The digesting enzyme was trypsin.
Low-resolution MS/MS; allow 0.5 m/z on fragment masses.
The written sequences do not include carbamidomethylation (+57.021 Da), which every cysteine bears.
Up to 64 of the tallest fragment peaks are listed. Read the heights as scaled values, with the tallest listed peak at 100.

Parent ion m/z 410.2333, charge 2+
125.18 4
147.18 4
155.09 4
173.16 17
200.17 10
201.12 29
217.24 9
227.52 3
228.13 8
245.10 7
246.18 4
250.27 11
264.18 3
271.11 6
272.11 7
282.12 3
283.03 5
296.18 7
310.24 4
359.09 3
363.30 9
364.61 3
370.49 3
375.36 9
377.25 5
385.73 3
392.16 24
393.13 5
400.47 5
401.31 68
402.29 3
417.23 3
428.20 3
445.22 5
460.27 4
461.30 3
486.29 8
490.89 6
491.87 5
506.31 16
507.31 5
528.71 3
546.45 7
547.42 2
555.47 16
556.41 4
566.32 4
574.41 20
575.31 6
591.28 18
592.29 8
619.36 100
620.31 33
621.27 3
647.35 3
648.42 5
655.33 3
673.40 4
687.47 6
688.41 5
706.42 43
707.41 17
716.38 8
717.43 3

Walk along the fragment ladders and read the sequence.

Precursor record: m/z 410.2333 | charge 2+ | neutral mass 818.452 Da.

y series (read from the C-terminus; start 19.018, water plus a proton):
y1 147.18: +128.16 = K/Q
y2 246.18: +99.00 = V
y3 377.25: +131.07 = M
y4 506.31: +129.06 = E
y5 619.36: +113.05 = L/I
y6 706.42: +87.06 = S
What remains between the final y ion and the whole peptide (MH+)? 113.04 = L/I

b series, N-terminal end first, starting from the mass of a proton (1.007):
b2 201.12: +200.11 = a gap (could be A + E, or L/I + S, or T + V, in either order)
b ion 574.41: +373.29 = an unassigned stretch
b ion 673.40: +98.99 = V
Remainder from the last b ion to MH+ minus water: 128.05 = K/Q

The peptide comes out as LSLEMVK, calculated mass 818.457 Da. These steps cannot tell L from I or K from Q.

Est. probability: 99%
Annotation:
y1: 147.18
y2: 246.18
y3: 377.25
y4: 506.31
y5: 619.36
y6: 706.42
b2: 201.12
b5: 574.41
b6: 673.40
b3-H2O: 296.18
b6-H2O: 655.33
a2: 173.16
precursor-H2O^2: 401.31
y4 13C: 507.31
b5 13C: 575.31
y5 13C: 620.31
y6 13C: 707.41